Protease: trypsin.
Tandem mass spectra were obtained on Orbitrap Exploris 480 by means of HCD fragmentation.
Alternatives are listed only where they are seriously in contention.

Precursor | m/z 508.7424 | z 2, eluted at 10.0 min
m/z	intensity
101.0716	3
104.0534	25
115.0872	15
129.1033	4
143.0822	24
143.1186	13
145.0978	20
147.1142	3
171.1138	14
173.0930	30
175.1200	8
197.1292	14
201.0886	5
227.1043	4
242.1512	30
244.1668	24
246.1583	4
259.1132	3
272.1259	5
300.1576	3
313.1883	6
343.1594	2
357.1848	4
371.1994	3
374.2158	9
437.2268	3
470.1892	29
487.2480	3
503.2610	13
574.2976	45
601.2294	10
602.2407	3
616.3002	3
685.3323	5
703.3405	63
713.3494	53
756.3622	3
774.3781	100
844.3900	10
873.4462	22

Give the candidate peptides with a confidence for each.
TAMPEQDPK
Confidence in the match: very high

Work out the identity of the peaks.
713.3494 (y(6)) | 173.0930 (b(2)) | 470.1892 (int. PEQD) | 104.0534 (imm M) | 244.1668 (y(2)) | 145.0978 (a(2)) | 844.3900 (y(7)) | 129.1033 (y(1)-H2O) | 147.1142 (y(1)) | 487.2480 (y(4)) | 616.3002 (y(5)) | 101.0716 (imm Q)
Probably co-isolated: AAVAEAEQAR, charge 2, m/z 508.27; its peaks: 143.0822 (b(2)) | 175.1200 (y(1)) | 242.1512 (b(3)) | 246.1583 (y(2)) | 313.1883 (b(4)) | 374.2158 (y(3)) | 503.2610 (y(4)) | 574.2976 (y(5)) | 703.3405 (y(6)) | 774.3781 (y(7)) | 873.4462 (y(8))